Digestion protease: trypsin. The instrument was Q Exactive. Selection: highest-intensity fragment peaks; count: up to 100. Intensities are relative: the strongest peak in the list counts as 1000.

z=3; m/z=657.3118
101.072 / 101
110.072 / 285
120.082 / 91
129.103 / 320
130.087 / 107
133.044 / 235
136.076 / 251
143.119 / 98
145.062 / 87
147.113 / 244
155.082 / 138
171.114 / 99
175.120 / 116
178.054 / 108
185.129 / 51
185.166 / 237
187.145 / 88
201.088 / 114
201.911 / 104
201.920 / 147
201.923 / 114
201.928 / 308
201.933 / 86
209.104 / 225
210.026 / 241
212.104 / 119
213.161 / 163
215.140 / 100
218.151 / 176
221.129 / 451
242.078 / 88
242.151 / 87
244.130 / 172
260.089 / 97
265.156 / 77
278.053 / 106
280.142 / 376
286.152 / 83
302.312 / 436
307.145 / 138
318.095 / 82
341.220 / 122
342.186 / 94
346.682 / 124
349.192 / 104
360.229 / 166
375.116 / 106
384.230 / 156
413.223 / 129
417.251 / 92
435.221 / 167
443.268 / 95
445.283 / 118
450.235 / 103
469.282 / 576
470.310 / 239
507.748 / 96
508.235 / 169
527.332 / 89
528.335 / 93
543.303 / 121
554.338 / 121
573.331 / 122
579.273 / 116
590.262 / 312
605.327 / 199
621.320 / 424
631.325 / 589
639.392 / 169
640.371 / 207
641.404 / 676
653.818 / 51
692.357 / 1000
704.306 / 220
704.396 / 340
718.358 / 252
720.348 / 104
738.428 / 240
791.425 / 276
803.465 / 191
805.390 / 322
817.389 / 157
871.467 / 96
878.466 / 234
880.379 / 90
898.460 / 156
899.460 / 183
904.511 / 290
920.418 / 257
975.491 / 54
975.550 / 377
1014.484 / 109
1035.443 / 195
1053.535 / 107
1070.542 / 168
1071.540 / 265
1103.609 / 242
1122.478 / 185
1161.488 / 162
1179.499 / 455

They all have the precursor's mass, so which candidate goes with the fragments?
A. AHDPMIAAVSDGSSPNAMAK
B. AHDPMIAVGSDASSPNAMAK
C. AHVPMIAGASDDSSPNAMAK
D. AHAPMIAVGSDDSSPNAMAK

Candidate D.

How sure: secure
Annotated peaks: 692.357 [b7], 631.325 [y6], 1179.499 [y12], 621.320 [b6], 280.142 [b3], 805.390 [y8], 129.103 [y1-H2O], 110.072 [immonium H], 791.425 [b8], 920.418 [y9], 718.358 [y7], 147.113 [y1], 209.104 [b2], 1035.443 [y10], 1122.478 [y11], 218.151 [y2], 244.130 [internal VGS], 508.235 [b5], 1161.488 [y12-H2O], 413.223 [internal APMI], 346.682 [b7 2+], 341.220 [internal IAVG], 130.087 [y1-NH3], 375.116 [internal GSDD], 349.192 [y3], 260.089 [internal GSD], 342.186 [internal PMI], 242.078 [internal GSD-H2O], 318.095 [internal SDD]